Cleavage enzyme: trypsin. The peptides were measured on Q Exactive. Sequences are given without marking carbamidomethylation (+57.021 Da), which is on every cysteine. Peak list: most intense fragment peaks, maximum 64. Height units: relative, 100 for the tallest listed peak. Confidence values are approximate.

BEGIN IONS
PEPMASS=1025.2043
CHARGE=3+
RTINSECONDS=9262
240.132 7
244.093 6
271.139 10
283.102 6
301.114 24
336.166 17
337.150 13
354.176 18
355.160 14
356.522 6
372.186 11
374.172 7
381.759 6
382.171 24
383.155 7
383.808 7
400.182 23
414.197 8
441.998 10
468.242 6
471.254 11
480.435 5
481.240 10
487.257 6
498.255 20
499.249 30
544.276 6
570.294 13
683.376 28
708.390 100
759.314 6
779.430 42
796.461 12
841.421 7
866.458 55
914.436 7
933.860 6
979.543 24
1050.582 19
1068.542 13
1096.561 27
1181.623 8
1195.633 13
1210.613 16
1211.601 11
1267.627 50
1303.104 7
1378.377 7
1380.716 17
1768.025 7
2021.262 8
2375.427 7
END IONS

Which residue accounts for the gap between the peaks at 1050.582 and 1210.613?
Taking the difference yields 160.031, in agreement with cysteine (C) with carbamidomethylation, residue mass 160.031.

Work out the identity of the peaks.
{"498.255": "y4", "708.390": "y6 +PL", "779.430": "y7 +A", "866.458": "y8 +S", "979.543": "y9 +L", "1050.582": "y10 +A", "1210.613": "y11 +C", "1267.627": "y12 +G", "1380.716": "y13 +L", "244.093": "b2 +EN", "301.114": "b3 +G", "400.182": "b4 +V", "499.249": "b5 +V", "1068.542": "b10", "1181.623": "b11 +I", "283.102": "b3-H2O", "382.171": "b4-H2O", "383.155": "b4-NH3", "481.240": "b5-H2O", "372.186": "a4", "471.254": "a5", "271.139": "internal NGV", "374.172": "internal IME", "414.197": "internal LGQD", "487.257": "internal IMEI", "570.294": "internal PVIME", "683.376": "internal PVIMEI"}

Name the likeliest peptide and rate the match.
1. ENGVVPVIMEILGQDVLGCALSAPLTSYK (near certain, 99%)

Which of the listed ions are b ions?
b2, b3, b4, b5, b10 and b11.